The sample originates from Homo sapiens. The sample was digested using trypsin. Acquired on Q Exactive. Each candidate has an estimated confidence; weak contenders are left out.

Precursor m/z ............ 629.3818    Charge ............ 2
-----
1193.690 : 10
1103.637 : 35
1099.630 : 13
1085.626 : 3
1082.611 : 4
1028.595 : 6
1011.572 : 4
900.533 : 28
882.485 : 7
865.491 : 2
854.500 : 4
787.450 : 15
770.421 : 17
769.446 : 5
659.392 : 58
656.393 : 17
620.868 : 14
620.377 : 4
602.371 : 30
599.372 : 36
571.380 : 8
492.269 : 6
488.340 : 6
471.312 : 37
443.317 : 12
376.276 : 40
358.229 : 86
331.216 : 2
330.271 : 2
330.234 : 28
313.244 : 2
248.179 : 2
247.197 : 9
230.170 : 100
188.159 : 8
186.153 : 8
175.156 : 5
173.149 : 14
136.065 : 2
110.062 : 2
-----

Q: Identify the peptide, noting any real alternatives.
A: [+229.1629]-QLQGPEK[+229.1629]
How sure: very high, 99%
Close rivals: none

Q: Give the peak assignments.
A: 230.170 is cleaved tag, 358.229 is b1, 659.392 is y4, 376.276 is y1, 471.312 is b2, 599.372 is b3, 602.371 is y3, 330.234 is a1, 900.533 is y6, 656.393 is b4, 770.421 is y5-NH3, 787.450 is y5, 620.868 is parent-NH3^2, 443.317 is a2, 571.380 is a3, 882.485 is b6, 769.446 is y5-H2O, 620.377 is parent-H2O^2

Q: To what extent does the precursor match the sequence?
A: The calculated m/z comes out at 629.3820, for an error of -0.3 ppm.

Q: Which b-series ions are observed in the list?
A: b1, b2, b3, b4 and b6.

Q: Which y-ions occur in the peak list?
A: y1, y3, y4, y5 and y6.

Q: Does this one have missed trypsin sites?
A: Zero missed sites.